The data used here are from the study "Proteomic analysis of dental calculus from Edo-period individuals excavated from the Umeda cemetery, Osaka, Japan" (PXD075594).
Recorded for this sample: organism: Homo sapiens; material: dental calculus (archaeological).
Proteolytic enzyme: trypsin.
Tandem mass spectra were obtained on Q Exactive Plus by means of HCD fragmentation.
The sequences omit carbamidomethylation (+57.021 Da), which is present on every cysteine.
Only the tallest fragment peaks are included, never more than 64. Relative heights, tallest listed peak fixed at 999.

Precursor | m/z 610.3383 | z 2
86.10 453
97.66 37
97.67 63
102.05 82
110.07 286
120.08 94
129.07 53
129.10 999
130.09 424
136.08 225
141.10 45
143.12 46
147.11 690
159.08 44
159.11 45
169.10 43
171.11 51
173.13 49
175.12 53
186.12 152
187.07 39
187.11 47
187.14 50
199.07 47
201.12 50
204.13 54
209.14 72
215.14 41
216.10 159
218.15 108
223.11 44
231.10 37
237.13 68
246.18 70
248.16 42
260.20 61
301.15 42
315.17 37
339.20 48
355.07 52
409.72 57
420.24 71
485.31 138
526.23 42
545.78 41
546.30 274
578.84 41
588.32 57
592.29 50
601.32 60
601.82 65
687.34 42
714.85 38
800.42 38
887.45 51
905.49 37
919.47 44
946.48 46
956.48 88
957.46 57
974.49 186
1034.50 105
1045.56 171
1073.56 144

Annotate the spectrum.
y1 = 147.11 | y2 = 246.18 | y4 = 420.24 | b2 = 216.10 | b3 = 315.17 | b6 = 687.34 | b7 = 800.42 | b8 = 887.45 | b9 = 974.49 | b10 = 1073.56 | y1-H2O = 129.10 | y1-NH3 = 130.09 | b2-NH3 = 199.07 | b9-H2O = 956.48 | b9-NH3 = 957.46 | a10 = 1045.56 | precursor-NH3(2+) = 601.82 | L/I immonium = 86.10

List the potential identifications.
TNVDRTISSVK [99%]

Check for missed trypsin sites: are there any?
No cut occurred after R5, so the count is 1.

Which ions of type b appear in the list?
b2, b3, b6, b7, b8, b9 and b10.

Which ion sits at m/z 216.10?
Identity of m/z 216.10: b2 - the first 2 residues (TN), charge 1+.